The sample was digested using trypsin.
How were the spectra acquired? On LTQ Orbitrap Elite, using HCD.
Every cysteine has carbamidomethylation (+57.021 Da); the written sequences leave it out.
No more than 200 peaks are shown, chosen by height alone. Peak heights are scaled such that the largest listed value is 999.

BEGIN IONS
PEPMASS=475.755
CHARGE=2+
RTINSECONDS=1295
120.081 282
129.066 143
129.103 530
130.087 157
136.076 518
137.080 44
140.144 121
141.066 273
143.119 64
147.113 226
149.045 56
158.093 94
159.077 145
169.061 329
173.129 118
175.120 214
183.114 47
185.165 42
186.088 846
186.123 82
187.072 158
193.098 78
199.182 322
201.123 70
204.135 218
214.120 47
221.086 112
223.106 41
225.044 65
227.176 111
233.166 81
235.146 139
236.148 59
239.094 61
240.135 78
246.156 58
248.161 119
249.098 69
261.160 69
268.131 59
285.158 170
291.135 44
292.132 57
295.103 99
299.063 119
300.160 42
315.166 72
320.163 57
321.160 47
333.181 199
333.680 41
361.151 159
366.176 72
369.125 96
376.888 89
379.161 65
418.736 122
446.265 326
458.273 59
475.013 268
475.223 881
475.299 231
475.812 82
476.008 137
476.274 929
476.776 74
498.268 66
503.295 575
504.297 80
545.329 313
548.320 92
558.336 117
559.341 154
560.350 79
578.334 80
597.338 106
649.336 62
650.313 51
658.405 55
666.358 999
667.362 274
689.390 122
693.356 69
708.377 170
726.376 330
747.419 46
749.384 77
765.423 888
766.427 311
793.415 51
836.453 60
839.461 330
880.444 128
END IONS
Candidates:
#1 GQVYGLSAR (more likely than not)
#2 GQVYGISAR (less likely)
The I/L forms fit the peaks equally well.
Measured neutral mass: 949.495 Da
Annotated peaks under the best match:
mz,ion
175.120,y1
246.156,y2
446.265,y4
503.295,y5
666.358,y6
765.423,y7
186.088,b2
285.158,b3
649.336,y6-NH3
747.419,y7-H2O
169.061,b2-NH3
268.131,b3-NH3
158.093,a2
320.163,int VYG
136.076,immonium Y
137.080,immonium Y 13C
504.297,y5 13C
667.362,y6 13C
766.427,y7 13C